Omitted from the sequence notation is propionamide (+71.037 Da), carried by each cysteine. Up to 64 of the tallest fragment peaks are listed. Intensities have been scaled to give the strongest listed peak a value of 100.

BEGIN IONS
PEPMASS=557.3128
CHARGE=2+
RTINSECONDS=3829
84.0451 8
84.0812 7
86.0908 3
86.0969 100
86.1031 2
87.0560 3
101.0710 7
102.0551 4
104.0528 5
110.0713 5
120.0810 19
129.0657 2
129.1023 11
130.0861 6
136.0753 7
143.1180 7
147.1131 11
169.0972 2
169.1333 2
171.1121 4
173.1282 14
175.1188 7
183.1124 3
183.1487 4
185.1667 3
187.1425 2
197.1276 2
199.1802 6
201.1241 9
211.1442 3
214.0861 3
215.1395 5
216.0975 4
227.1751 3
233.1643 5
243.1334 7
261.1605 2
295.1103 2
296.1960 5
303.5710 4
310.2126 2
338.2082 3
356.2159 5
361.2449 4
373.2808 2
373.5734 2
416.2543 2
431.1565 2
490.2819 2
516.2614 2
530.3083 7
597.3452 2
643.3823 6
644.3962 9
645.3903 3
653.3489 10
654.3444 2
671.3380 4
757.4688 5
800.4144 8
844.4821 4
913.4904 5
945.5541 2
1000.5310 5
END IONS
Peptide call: LSLFYETLK
Probability correct: 99%
Other contenders: none in contention
Modified residues: none
Formula: C54H84N10O15
Monoisotopic mass: 1112.6118 Da
Intensity explained: 63%
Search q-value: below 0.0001
Protein's organism: Bos taurus
Precursor neutral mass: 1112.611 Da
Order taken from the database: T7-L8
Annotated peaks: 84.0451: imm E-H2O, 84.0812: imm K-NH3, 86.0969: imm L/I, 102.0551: imm E, 120.0810: imm F, 129.1023: y1-H2O, 130.0861: y1-NH3, 136.0753: imm Y, 147.1131: y1, 173.1282: a2, 183.1124: b2-H2O, 187.1425: internal TL-CO, 197.1276: internal TL-H2O, 201.1241: b2, 215.1395: internal TL, 233.1643: internal LF-CO, 261.1605: internal LF, 296.1960: b3-H2O, 361.2449: y3, 490.2819: y4, 653.3489: y5, 800.4144: y6, 913.4904: y7, 1000.5310: y8

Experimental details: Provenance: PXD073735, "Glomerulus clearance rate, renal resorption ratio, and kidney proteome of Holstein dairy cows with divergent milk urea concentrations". The biological material was derived from Bos taurus. Kidney cortex and medulla powder was lysed, separated by SDS-PAGE, and each lane cut into 10 slices for in-gel trypsin digestion. Peptides were run on EASY-nLC 1200 C18 nanoLC with a Q Exactive HF Orbitrap; slice data merged per animal. Experimental condition: strain: German Holstein; material: kidney cortex and medulla; medium: total mixed ration, 15% crude protein. Proteolysis: trypsin. For these measurements the instrument was Q Exactive HF.